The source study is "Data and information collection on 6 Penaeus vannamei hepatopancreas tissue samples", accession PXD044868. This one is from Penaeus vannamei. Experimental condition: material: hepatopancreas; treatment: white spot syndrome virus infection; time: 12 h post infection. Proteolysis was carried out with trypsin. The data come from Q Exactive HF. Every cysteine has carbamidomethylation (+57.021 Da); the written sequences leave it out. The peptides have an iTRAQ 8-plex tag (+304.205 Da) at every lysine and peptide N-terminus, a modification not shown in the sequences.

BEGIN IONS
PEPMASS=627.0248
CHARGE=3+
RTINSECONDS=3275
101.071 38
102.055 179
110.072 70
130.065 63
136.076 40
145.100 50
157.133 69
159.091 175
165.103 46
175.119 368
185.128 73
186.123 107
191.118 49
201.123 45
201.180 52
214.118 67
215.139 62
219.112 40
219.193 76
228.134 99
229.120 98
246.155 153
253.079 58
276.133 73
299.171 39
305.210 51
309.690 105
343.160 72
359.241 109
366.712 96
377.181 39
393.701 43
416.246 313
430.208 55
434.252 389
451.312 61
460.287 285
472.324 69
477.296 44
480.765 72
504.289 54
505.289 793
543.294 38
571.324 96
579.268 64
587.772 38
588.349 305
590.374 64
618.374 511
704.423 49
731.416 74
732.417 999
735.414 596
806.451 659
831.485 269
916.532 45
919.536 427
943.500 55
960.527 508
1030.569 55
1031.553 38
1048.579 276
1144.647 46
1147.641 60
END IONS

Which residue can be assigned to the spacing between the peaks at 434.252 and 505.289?
The gap equals 71.037 and corresponds to alanine (A), which has a residue mass of 71.037.

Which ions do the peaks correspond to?
175.119 (y1) | 246.155 (y2) | 359.241 (y3) | 460.287 (y4) | 588.349 (y5) | 735.414 (y6) | 806.451 (y7) | 919.536 (y8) | 1048.579 (y9) | 1147.641 (y10) | 434.252 (b1) | 505.289 (b2) | 618.374 (b3) | 732.417 (b4) | 831.485 (b5) | 960.527 (b6) | 1144.647 (b8) | 571.324 (y5-NH3) | 1030.569 (y9-H2O) | 1031.553 (y9-NH3) | 943.500 (b6-NH3) | 477.296 (a2) | 590.374 (a3) | 704.423 (a4) | 157.133 (int(AI-CO)) | 185.128 (int(AI)) | 186.123 (int(NV-CO)) | 191.118 (int(AF-CO)) | 201.123 (int(VE-CO)) | 214.118 (int(NV)) | 215.139 (int(TI)) | 219.112 (int(AF)) | 228.134 (int(IN)) | 229.120 (int(VE)) | 276.133 (int(FQ)) | 299.171 (int(AIN)) | 343.160 (int(NVE)) | 377.181 (int(FQT)) | 101.071 (Imm-Q) | 102.055 (Imm-E) | 305.210 (whole tag)

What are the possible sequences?
EAINVELAFQTIAR
Est. probability: 0.99
Alternative assignments: n/a

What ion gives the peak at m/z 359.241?
The m/z 359.241 peak is y3, meaning the last 3 residues (IAR), charge 1+.